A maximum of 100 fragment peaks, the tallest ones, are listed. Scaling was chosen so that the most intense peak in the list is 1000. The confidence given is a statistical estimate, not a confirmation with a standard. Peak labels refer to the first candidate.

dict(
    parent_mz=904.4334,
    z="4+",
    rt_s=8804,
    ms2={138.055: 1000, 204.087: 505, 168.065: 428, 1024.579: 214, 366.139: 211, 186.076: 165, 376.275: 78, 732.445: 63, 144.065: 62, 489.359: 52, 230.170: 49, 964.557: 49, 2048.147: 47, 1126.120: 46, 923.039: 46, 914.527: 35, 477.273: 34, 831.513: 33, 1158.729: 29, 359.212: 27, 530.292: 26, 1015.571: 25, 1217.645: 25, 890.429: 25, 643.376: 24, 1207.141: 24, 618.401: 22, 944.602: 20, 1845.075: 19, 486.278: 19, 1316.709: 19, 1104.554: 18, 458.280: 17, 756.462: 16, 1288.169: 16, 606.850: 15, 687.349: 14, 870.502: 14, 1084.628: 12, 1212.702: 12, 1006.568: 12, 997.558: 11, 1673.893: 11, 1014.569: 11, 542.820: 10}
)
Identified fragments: 376.28: y1, 489.36: y2, 618.40: y3, 732.45: y4, 831.51: y5, 944.60: y6, 1158.73: y8, 359.21: b1, 458.28: b2, 687.35: b4, 1014.57: b7, 138.06: HexNAc fragment oxonium, 144.07: HexNAc fragment oxonium, 168.07: HexNAc-2H2O oxonium, 186.08: HexNAc-H2O oxonium, 204.09: HexNAc oxonium, 366.14: HexHexNAc oxonium, 923.04: Y0(2+), 1024.58: Y1(2+), 1126.12: Y2(2+), 1207.14: Y3(2+), 1288.17: Y4(2+), 1845.08: Y0, 2048.15: Y1, 230.17: cleaved tag
Best candidate: [TMT6plex]-EVNDTLLVNELK[TMT6plex] with an N-glycan of about 1769 Da, composition not settled, taking the precursor as the M+1 isotope peak [probable, 90%]
Precursor neutral mass: 3613.704 Da

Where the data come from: The sample was sourced from Homo sapiens. The sample: material: lung tissue; clinical group: never-smoker lung adenocarcinoma without EGFR or ALK alteration; extract: tryptic peptides, high-pH reversed-phase fraction, global proteome; fraction: 3. Proteins were subjected to digestion with trypsin. The fragmentation method was HCD, and the measurements were made on Q Exactive.